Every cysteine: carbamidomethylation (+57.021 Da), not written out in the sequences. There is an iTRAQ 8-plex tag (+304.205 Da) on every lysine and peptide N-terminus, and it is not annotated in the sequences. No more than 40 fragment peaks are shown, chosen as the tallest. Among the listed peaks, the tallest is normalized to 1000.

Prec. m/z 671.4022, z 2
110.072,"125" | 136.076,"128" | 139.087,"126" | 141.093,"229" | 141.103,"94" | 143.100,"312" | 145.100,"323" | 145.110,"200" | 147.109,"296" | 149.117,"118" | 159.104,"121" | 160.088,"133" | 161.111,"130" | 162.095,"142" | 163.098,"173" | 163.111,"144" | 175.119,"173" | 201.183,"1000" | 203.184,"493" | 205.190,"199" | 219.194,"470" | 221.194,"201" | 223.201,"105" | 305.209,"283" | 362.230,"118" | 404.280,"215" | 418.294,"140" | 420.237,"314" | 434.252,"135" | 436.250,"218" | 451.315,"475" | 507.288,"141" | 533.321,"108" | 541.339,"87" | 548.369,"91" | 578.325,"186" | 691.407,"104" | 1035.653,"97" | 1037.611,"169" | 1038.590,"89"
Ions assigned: y1 = 451.315; tag ion = 305.209; b1 = 436.250; b3 = 578.325; b2 = 507.288; b4 = 691.407
Leading candidate: MAALEAK (90%)
Elemental formula: C45[13C]14H104N14[15N]2O16S
Calculated mass: 1340.7947 Da
Mass error: -3.6 ppm
Backbone bonds with an ion: 5 of 6
Protein: Lupus La protein (SSB, P05455)
Residues: 10-16
Stretches of unproven order: E5-A6

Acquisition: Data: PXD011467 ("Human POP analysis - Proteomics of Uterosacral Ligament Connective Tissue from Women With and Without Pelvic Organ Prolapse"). Taxonomy: Homo sapiens. Sample details: material: uterosacral ligament connective tissue. The protease used was trypsin. The instrument was Q Exactive.